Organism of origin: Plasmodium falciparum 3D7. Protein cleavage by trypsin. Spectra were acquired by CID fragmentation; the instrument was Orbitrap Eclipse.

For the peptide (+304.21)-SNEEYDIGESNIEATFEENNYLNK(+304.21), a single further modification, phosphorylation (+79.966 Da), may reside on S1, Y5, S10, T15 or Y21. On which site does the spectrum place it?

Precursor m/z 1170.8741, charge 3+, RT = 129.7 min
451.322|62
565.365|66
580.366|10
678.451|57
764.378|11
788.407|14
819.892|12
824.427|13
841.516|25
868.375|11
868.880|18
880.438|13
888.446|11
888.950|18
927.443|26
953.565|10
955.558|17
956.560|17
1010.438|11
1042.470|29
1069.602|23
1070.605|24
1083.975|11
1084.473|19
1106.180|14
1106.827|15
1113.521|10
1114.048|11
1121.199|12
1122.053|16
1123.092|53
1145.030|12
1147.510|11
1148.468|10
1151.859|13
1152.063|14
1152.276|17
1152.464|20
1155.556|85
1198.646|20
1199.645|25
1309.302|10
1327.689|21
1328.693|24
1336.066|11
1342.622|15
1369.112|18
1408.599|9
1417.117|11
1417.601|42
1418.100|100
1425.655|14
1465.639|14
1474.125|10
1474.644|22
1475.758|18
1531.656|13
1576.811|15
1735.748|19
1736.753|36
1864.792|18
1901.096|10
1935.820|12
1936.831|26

Assigned site S10: (+304.21)-SNEEYDIGES(+79.97)NIEATFEENNYLNK(+304.21). What is seen for b5 at 927.443, b6 at 1042.470 and b7 at 1155.556 fits S10 and does not fit Y5. ion(s): y10(2+) at 788.407, b12 at 1735.748 and b13 at 1864.792 | fits: S10 | does not fit: T15. S10, not S1, is consistent with b5 at 927.443, b6 at 1042.470 and b7 at 1155.556.

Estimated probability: 0.99
Peak annotations: y1 = 451.322, y2 = 565.365, y3 = 678.451, b4 = 764.378, y10(2+) = 788.407, y4 = 841.516, y12(2+) = 888.446, y12(2+) isotope = 888.950, b5 = 927.443, y5 = 955.558, y5 isotope = 956.560, b6 = 1042.470, y6 = 1069.602, y6 isotope = 1070.605, b7 = 1155.556, y7 = 1198.646, y7 isotope = 1199.645, y8 = 1327.689, y8 isotope = 1328.693, b12 = 1735.748, b12 isotope = 1736.753, b13 = 1864.792, b14 = 1935.820, b14 isotope = 1936.831